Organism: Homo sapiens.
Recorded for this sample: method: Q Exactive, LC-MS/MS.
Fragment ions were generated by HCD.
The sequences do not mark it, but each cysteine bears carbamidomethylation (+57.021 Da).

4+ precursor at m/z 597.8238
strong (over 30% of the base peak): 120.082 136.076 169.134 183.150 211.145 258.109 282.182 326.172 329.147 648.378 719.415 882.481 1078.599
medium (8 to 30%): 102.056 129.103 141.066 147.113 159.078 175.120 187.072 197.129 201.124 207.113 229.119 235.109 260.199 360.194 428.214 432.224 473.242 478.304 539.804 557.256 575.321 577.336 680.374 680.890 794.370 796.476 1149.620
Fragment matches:
- 102.056: imm E
- 120.082: imm F
- 129.103: y(1)-H2O
- 136.076: imm Y
- 147.113: y(1)
- 159.078: a(2)
- 169.134: int PV-CO
- 183.150: int PI-CO
- 187.072: b(2)
- 197.129: int PV
- 201.124: int VE-CO
- 207.113: int YA-CO
- 211.145: int PI
- 229.119: int VE
- 235.109: int YA
- 258.109: b(3)
- 260.199: y(2)
- 282.182: int PIA
- 326.172: int VEP
- 329.147: b(4)
- 360.194: int PVY
- 428.214: b(5)
- 473.242: int PIDF
- 478.304: int PIAPV
- 539.804: y(10)^2+
- 557.256: b(6)
- 575.321: y(11)^2+
- 577.336: y(5)
- 648.378: y(6)
- 719.415: y(7)
- 882.481: y(8)
- 1078.599: y(10)
Likeliest peptide: ADAAVEPIDFPIAPVYAASMVLK 99%
PTMs: none
Share of listed intensity explained: 90%
From protein: Acetyl-CoA acetyltransferase, mitochondrial (ACAT1, P24752)
Position in protein: 316-338
Organism: Homo sapiens